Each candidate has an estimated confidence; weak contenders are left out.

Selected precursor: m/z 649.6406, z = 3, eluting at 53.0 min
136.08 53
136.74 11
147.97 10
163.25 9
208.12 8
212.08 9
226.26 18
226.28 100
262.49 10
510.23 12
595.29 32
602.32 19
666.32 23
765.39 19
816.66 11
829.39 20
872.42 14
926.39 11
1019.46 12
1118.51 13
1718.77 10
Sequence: GVLHSTGGYM(ox)VYAATTM(ox)R, fairly confident, 90%
Mods: oxidation on M10 and oxidation on M17
Elemental formula: C83H131N23O27S2
Calculated monoisotopic mass: 1945.9026 Da
Explained intensity: 51%
Species: Chlamydomonas reinhardtii
Neutral mass: 1945.900 Da
Residues the ladder does not order: G1-Y9, A14-R18
Fragment ions:
* 136.08 = Y immonium
* 595.29 = y5
* 666.32 = y6
* 829.39 = y7
* 602.32 = y6-CH4SO
* 765.39 = y7-CH4SO
* 872.42 = b9
* 1118.51 = b11
* 1019.46 = b10
* 510.23 = b10²⁺

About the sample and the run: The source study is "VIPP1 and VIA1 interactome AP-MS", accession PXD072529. Species listed for the study: Synechocystis sp. PCC 6803 and Chlamydomonas reinhardtii. The sample: extract: co-immunoprecipitation eluate, in-gel trypsin digest. Digestion: trypsin. Fragmentation was carried out by HCD.